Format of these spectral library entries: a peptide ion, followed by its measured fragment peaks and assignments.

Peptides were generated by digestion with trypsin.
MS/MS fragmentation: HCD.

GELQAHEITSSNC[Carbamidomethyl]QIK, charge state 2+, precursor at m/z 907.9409
129.102=10 <y1-18>
130.086=5 <y1-17>
131.117=3
136.076=2
141.103=3
147.113=16 <y1>
158.669=3
169.096=3
187.072=11 <b2>
209.105=4 <internal AH>
218.150=6
242.151=8 <internal LQ>
246.957=3
248.189=3
260.197=7 <y2>
267.114=13
284.125=4
289.094=4
295.112=22
297.193=7
300.156=12 <b3>
315.203=100
315.240=4
317.182=4
366.149=3
371.232=3 <y3-17>
403.140=4 <internal NC[Carbamidomethyl]Q>
408.195=14
430.230=11
459.256=4
479.228=4
499.249=6 <b5>
501.268=23
525.831=4
548.287=7 <y4>
579.295=4
594.267=7
608.315=13 <a6>
614.350=8
625.295=6 <b12-18^2>
636.312=15 <b6>
650.289=4
658.815=8 <y11^2>
694.338=8 <y12^2>
714.317=8 <b13^2>
735.993=4
749.363=7 <y6>
758.365=5 <y13^2>
762.352=5
765.349=21 <b7>
773.329=4
836.399=10 <y7>
878.438=20 <b8>
899.429=8 <precursor-17^2>
899.945=5
937.439=26 <y8>
979.481=10 <b9>
1050.526=19 <y9>
1153.563=5 <b11>
1179.575=17 <y10>
1316.632=19 <y11>
1387.667=13 <y12>
1427.611=6 <b13>
1556.665=6
Confidence in the match: 0.99